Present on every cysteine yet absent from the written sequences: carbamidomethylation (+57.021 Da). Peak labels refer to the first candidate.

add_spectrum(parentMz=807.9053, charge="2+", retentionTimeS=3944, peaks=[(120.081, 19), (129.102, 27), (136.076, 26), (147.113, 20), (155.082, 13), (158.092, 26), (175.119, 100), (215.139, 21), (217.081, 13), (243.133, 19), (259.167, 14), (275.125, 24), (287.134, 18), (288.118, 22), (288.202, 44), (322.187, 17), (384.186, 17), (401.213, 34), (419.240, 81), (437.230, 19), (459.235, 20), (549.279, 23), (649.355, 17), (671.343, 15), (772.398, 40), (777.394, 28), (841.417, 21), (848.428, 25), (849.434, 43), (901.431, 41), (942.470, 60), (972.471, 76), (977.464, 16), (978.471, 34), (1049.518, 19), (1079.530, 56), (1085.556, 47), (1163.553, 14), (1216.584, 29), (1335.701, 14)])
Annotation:
158.092 → y1-NH3
175.119 → y1
215.139 → a2
243.133 → b2
287.134 → y2-NH3
288.118 → int SEA
384.186 → y3-NH3
401.213 → y3
671.343 → y6
772.398 → y7
901.431 → y8
972.471 → y9
1085.556 → y10
Call: LESEALAETAAQPER
ID confidence: confident, 99%
Modifications: none
Elemental formula: C67H111N19O27
Theoretical neutral mass: 1613.7897 Da
Error: +3.9 ppm
Bond coverage: 8 of 14
Cleavage: one end was not made by the enzyme
Residues the ladder does not order: L1-E2, S3-A5, A10-Q12, P13-E14

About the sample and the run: The analysed material came from Schistosoma mansoni. Experimental condition: material: male head; time: adult, 45 days after mouse infection; sex: male. The protease here was trypsin.